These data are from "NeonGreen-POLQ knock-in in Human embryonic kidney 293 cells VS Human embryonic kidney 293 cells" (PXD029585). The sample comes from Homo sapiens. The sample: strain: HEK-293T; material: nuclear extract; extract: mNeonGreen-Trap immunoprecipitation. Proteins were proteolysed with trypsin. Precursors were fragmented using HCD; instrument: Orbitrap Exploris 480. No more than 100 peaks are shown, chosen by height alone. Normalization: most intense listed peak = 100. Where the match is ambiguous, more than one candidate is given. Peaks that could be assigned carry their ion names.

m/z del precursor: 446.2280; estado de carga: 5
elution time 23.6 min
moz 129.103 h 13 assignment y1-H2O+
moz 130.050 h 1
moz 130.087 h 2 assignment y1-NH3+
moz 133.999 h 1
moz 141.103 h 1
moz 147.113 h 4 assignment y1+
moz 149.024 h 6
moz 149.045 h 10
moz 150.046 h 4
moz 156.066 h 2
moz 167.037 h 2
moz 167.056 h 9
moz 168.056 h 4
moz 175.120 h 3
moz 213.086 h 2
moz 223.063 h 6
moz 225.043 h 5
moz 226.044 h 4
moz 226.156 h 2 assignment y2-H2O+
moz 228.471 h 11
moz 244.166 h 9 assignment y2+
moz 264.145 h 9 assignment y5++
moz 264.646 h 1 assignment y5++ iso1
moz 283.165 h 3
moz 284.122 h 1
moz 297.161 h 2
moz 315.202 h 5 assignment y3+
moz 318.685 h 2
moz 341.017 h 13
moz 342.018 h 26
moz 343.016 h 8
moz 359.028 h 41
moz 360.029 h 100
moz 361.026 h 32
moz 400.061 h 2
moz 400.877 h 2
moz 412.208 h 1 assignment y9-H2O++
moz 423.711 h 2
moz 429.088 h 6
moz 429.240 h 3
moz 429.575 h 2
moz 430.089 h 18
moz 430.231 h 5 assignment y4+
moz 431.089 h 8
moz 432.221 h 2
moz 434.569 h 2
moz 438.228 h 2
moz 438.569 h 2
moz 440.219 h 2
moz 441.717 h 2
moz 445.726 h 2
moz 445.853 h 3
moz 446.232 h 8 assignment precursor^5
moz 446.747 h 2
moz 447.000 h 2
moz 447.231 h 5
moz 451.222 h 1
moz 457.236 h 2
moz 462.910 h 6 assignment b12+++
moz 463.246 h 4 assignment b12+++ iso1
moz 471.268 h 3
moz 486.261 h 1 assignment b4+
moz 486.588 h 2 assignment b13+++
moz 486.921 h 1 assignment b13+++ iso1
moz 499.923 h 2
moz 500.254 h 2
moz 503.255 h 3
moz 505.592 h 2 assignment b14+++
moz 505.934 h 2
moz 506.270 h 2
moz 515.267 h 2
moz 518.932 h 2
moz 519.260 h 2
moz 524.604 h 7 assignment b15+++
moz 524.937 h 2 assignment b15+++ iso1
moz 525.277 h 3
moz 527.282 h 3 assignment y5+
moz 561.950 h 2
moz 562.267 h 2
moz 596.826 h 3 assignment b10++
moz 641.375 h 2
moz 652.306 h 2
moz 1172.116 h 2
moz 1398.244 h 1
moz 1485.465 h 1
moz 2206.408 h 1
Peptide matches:
* KELDKHQLEAHGAGGEPDAPK (90%)
Chemical formula: C95H151N29O33; Calculated monoisotopic mass: 2226.1029 Da; Precursor mass error: +0.3 ppm; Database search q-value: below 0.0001; Protein match: Zinc finger and BTB domain-containing protein 40 (ZBTB40, Q9NUA8); Location: 779-799; Order taken from the database: K1-D4, K5-A10, H11-G12